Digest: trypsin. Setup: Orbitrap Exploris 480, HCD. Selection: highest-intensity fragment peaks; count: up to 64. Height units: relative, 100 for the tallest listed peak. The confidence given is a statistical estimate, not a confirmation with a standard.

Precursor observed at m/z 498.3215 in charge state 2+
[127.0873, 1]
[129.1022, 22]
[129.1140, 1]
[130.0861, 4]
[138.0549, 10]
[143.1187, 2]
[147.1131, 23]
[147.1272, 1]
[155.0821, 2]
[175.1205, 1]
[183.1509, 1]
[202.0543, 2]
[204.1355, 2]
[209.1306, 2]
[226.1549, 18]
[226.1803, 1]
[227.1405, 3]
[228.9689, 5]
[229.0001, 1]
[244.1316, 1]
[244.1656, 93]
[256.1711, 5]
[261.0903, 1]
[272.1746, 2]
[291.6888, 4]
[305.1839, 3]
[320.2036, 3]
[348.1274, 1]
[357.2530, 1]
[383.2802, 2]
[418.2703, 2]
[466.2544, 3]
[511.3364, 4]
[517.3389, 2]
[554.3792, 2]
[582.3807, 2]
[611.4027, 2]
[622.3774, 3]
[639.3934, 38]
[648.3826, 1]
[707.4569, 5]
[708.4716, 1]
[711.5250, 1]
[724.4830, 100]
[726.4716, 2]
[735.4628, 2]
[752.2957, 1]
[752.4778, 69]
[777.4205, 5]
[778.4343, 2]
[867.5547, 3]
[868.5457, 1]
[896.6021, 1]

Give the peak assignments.
* 147.1131 = y1 +K
* 244.1656 = y2 +P
* 357.2530 = y3 +I
* 383.2802 = b3 +RLL
* 511.3364 = b4 +Q
* 256.1711 = b4++
* 582.3807 = b5 +A
* 291.6888 = b5++
* 639.3934 = b6 +G
* 320.2036 = b6++
* 752.4778 = b7 +I
* 129.1022 = y1-H2O
* 130.0861 = y1-NH3
* 226.1549 = y2-H2O
* 227.1405 = y2-NH3
* 622.3774 = b6-NH3
* 735.4628 = b7-NH3
* 129.1140 = a1
* 554.3792 = a5
* 611.4027 = a6
* 724.4830 = a7

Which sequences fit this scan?
#1 RLLQAGIPK (0.99)

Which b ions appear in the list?
b3, b4, b5, b6 and b7.

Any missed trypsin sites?
Total missed: 1 (after R1).

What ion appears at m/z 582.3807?
The signal at m/z 582.3807 corresponds to b5, namely the first 5 residues (RLLQA), charge 1+.